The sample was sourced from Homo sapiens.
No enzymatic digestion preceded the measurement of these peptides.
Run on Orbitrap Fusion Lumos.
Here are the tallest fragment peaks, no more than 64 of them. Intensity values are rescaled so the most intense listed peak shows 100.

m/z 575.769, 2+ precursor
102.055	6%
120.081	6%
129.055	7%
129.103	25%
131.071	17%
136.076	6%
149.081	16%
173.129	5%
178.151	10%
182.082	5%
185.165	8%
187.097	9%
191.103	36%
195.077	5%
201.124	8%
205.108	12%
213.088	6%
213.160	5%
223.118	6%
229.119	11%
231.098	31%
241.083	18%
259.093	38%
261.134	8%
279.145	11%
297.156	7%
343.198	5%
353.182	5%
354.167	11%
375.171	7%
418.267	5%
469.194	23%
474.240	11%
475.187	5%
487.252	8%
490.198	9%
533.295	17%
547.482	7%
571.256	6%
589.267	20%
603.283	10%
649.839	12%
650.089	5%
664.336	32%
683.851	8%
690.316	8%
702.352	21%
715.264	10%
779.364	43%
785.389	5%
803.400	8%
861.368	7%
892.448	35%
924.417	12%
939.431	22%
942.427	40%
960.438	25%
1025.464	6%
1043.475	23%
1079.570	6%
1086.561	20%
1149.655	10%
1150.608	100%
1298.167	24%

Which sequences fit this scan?
EELDMDKVTA
How sure: very strong
Alternatives: none

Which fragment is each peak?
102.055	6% a1
120.081	6% n/a
129.055	7% n/a
129.103	25% n/a
131.071	17% n/a
136.076	6% n/a
149.081	16% n/a
173.129	5% int VT-CO
178.151	10% n/a
182.082	5% n/a
185.165	8% n/a
187.097	9% n/a
191.103	36% y2
195.077	5% n/a
201.124	8% int VT
205.108	12% n/a
213.088	6% n/a
213.160	5% n/a
223.118	6% n/a
229.119	11% int LD
231.098	31% a2
241.083	18% b2-H2O
259.093	38% b2
261.134	8% n/a
279.145	11% n/a
297.156	7% n/a
343.198	5% int DKV
353.182	5% n/a
354.167	11% b3-H2O
375.171	7% int MDK
418.267	5% y4
469.194	23% b4-H2O
474.240	11% int MDKV
475.187	5% int LDMD
487.252	8% n/a
490.198	9% int DMDK
533.295	17% y5
547.482	7% n/a
571.256	6% n/a
589.267	20% n/a
603.283	10% n/a
649.839	12% n/a
650.089	5% n/a
664.336	32% y6
683.851	8% n/a
690.316	8% n/a
702.352	21% n/a
715.264	10% b6-H2O
779.364	43% y7
785.389	5% n/a
803.400	8% n/a
861.368	7% b7
892.448	35% y8
924.417	12% n/a
939.431	22% n/a
942.427	40% b8-H2O
960.438	25% b8
1025.464	6% n/a
1043.475	23% b9-H2O
1079.570	6% n/a
1086.561	20% n/a
1149.655	10% n/a
1150.608	100% n/a
1298.167	24% n/a

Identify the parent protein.
Zinc finger protein 704 (ZNF704, Q6ZNC4), residues 78 to 87.

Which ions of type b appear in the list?
b2, b7 and b8.